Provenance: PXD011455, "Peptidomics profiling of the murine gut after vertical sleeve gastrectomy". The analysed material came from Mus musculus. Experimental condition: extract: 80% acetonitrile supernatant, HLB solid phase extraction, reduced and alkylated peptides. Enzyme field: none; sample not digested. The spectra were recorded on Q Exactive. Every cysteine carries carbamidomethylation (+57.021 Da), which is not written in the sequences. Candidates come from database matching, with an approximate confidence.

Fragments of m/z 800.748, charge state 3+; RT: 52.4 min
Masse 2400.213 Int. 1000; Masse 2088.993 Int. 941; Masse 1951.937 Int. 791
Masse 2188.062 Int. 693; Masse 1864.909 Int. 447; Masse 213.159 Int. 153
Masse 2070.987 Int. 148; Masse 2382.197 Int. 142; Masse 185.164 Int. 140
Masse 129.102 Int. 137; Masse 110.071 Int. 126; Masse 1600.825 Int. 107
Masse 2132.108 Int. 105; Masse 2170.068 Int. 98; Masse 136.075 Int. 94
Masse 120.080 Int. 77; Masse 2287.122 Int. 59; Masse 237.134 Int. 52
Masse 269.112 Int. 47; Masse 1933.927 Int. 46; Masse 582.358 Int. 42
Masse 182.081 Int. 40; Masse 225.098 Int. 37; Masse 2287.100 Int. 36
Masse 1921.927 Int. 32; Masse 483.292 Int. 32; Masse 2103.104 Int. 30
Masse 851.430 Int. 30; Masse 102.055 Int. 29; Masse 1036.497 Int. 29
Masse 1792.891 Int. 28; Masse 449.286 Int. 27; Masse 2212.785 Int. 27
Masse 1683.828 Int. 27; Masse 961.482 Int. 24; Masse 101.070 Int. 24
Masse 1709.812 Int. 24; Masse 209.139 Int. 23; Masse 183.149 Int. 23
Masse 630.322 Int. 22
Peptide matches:
1. IVVHSPSRPWWERYQPISY (0.90)
Modifications: none; Chemical formula: C114H162N30O28; Monoisotopic mass: 2399.2175 Da; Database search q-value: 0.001; Source protein: Alpha-amylase 1 (Amy1, P00687); Species: Mus musculus
Fragment annotation:
Masse 2400.213 Int. 1000 = prec; Masse 2088.993 Int. 941 = y16; Masse 1951.937 Int. 791 = y15
Masse 2188.062 Int. 693 = y17; Masse 1864.909 Int. 447 = y14; Masse 213.159 Int. 153 = b2
Masse 2070.987 Int. 148 = y16-H2O; Masse 2382.197 Int. 142 = none; Masse 185.164 Int. 140 = a2
Masse 129.102 Int. 137 = none; Masse 110.071 Int. 126 = immonium H; Masse 1600.825 Int. 107 = none
Masse 2132.108 Int. 105 = b17; Masse 2170.068 Int. 98 = y17-H2O; Masse 136.075 Int. 94 = immonium Y
Masse 120.080 Int. 77 = none; Masse 2287.122 Int. 59 = y18; Masse 237.134 Int. 52 = internal VH
Masse 269.112 Int. 47 = y2; Masse 1933.927 Int. 46 = y15-H2O; Masse 582.358 Int. 42 = none
Masse 182.081 Int. 40 = y1; Masse 225.098 Int. 37 = internal HS; Masse 2287.100 Int. 36 = none
Masse 1921.927 Int. 32 = none; Masse 483.292 Int. 32 = none; Masse 2103.104 Int. 30 = none
Masse 851.430 Int. 30 = none; Masse 102.055 Int. 29 = immonium E; Masse 1036.497 Int. 29 = y16-NH3++
Masse 1792.891 Int. 28 = none; Masse 449.286 Int. 27 = b4; Masse 2212.785 Int. 27 = none
Masse 1683.828 Int. 27 = none; Masse 961.482 Int. 24 = b15++; Masse 101.070 Int. 24 = immonium Q
Masse 1709.812 Int. 24 = none; Masse 209.139 Int. 23 = internal VH-CO; Masse 183.149 Int. 23 = none
Masse 630.322 Int. 22 = none